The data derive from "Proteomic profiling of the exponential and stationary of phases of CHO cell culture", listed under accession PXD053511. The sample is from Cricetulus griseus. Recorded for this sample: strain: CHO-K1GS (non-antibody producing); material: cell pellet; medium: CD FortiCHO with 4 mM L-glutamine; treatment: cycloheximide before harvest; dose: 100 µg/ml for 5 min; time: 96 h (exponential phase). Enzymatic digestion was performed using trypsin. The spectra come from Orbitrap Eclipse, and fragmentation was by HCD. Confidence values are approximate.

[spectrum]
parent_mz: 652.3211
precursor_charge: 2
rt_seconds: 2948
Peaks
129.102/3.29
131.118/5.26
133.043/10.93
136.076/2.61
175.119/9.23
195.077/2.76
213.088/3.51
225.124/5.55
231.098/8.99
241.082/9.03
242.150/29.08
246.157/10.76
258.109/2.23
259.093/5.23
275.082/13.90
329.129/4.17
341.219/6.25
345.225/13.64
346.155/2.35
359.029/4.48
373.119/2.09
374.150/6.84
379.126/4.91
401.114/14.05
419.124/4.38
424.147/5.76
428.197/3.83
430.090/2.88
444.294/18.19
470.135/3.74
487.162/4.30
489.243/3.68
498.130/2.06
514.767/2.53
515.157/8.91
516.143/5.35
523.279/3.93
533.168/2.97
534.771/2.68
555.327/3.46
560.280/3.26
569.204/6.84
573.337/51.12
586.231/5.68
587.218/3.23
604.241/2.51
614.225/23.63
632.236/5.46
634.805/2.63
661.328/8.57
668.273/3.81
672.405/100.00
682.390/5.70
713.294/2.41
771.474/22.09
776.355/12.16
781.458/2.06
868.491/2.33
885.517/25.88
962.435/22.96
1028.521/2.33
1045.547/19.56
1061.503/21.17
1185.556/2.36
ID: EEC(cam)NVVEVVAR (very strong, 99%)
Modified residues: carbamidomethylation on C3 | Calculated monoisotopic mass: 1302.6238 Da | Precursor error: +2.9 ppm | Share of listed intensity explained: 66% | Bond coverage: 9 of 10 | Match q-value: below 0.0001 | Measured neutral mass: 1302.628 Da
Peak annotations: [(175.119, "y1"), (246.157, "y2"), (345.225, "y3"), (444.294, "y4"), (573.337, "y5"), (672.405, "y6"), (771.474, "y7"), (885.517, "y8"), (1045.547, "y9"), (523.279, "y9(2+)"), (259.093, "b2"), (419.124, "b3"), (533.168, "b4"), (632.236, "b5"), (555.327, "y5-18"), (868.491, "y8-17"), (1028.521, "y9-17"), (514.767, "y9-17(2+)"), (241.082, "b2-18"), (401.114, "b3-18"), (515.157, "b4-18"), (516.143, "b4-17"), (614.225, "b5-18"), (713.294, "b6-18"), (231.098, "a2"), (604.241, "a5"), (275.082, "int(C(cam)N)"), (374.150, "int(C(cam)NV)"), (133.043, "Imm-C(cam)")]
Further peaks fit a co-eluting peptide: LQVWDTAGQER (2+), giving b2 242.150, b3 341.219, y4 489.243, y5 560.280, y6 661.328, y7 776.355, y8 962.435, y9 1061.503